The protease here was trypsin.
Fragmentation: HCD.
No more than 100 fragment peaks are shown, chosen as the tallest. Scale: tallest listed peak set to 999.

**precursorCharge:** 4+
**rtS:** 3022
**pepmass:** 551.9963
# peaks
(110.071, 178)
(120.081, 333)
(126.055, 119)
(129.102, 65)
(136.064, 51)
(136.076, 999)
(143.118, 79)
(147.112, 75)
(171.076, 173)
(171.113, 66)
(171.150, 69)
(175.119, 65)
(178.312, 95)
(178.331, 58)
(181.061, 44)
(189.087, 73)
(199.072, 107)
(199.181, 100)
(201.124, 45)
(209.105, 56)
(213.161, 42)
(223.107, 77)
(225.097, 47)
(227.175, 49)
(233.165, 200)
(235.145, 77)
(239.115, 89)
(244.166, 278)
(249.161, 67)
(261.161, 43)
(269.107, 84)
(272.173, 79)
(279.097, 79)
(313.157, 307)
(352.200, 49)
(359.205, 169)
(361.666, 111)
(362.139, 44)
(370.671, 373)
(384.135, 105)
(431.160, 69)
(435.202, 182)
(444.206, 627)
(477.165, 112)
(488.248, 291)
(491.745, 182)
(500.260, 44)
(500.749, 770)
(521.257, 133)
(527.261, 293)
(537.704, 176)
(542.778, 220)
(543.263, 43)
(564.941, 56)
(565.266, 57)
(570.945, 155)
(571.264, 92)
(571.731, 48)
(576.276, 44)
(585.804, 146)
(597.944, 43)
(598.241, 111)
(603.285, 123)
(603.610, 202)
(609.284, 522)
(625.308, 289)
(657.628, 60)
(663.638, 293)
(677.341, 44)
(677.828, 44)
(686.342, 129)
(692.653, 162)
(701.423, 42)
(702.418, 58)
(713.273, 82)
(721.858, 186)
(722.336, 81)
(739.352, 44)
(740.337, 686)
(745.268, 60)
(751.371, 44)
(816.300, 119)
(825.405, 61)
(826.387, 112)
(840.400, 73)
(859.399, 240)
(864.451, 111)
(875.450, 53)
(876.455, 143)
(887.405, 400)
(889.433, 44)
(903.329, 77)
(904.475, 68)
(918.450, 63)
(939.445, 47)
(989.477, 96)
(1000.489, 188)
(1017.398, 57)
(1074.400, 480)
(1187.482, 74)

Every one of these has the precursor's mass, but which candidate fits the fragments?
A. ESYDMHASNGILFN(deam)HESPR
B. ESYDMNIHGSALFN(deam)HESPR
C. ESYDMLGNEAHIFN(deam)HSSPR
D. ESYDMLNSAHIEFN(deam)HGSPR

A, namely ESYDMHASNGILFN(deam)HESPR. Matched b and y fragment ions: 21 for A, 18 for B, 8 for C and 8 for D.

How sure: 99%
Fragment assignments: 110.071 (immonium H), 120.081 (immonium F), 136.076 (immonium Y), 143.118 (internal-GI-CO), 171.113 (internal-GI), 175.119 (y1), 189.087 (a2), 199.072 (b2-H2O), 199.181 (internal-IL-CO), 209.105 (y5³⁺), 227.175 (internal-IL), 233.165 (internal-LF-CO), 261.161 (internal-LF), 269.107 (internal-MH), 272.173 (y2), 279.097 (internal-YD), 313.157 (y5²⁺), 359.205 (y3), 361.666 (y6-H2O²⁺), 362.139 (b3-H2O), 370.671 (y6²⁺), 384.135 (internal-DMH), 435.202 (y7-H2O²⁺), 444.206 (y7²⁺), 477.165 (b4-H2O), 488.248 (y4), 491.745 (y8-H2O²⁺), 500.749 (y8²⁺), 527.261 (y14³⁺), 537.704 (b10-H2O²⁺), 570.945 (y15³⁺), 585.804 (y10²⁺), 609.284 (y16³⁺), 625.308 (y5), 663.638 (y17³⁺), 677.341 (y12-H2O²⁺), 677.828 (y12-NH3²⁺), 686.342 (y12²⁺), 692.653 (y18³⁺), 721.858 (y13²⁺), 740.337 (y6), 745.268 (b6-H2O), 816.300 (b7-H2O), 887.405 (y7), 903.329 (b8-H2O), 1000.489 (y8), 1074.400 (b10-H2O), 1187.482 (b11-H2O)